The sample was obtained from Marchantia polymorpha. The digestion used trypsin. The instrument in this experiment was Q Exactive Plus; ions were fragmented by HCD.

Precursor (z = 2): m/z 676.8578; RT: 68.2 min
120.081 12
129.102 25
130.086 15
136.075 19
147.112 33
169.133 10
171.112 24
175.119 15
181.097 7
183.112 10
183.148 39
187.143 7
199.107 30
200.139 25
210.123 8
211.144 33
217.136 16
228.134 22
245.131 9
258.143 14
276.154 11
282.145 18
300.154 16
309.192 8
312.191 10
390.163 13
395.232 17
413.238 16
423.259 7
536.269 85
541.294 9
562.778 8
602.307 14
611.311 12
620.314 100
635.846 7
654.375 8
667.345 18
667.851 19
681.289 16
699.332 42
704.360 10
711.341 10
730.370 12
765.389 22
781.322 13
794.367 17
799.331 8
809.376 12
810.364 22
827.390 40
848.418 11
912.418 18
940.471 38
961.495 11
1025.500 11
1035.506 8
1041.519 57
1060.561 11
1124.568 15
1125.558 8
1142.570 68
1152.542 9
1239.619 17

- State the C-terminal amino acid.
  It is lysine (K).

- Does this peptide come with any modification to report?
  None.

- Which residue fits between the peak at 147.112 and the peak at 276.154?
  Gap of 129.042 observed, consistent with residue mass 129.043 for glutamate (E).

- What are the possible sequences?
  LPTTIQYPYEK, very strong, 99%

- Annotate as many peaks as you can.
  129.102	y1-H2O
130.086	y1-NH3
136.075	Imm-Y
147.112	y1
171.112	PT-CO internal
181.097	PT-H2O internal
183.148	a2
199.107	PT internal
211.144	b2
258.143	y2-H2O
276.154	y2
282.145	PTT-H2O internal
300.154	PTT internal
312.191	b3
390.163	PYE internal
413.238	b4
536.269	y4
541.294	PTTIQ internal
562.778	y9-H2O++
611.311	y10-H2O++
620.314	y10++
654.375	b6
667.851	parent-H2O++
699.332	y5
704.360	PTTIQY internal
809.376	y6-H2O
810.364	y6-NH3
827.390	y6
940.471	y7
1041.519	y8
1142.570	y9
1239.619	y10

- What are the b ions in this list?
  b2, b3, b4 and b6.

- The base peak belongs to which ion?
  At m/z 620.314: y10++, corresponding to the last 10 residues (PTTIQYPYEK), charge 2+.

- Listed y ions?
  y1, y2, y4, y5, y6, y7, y8, y9 and y10.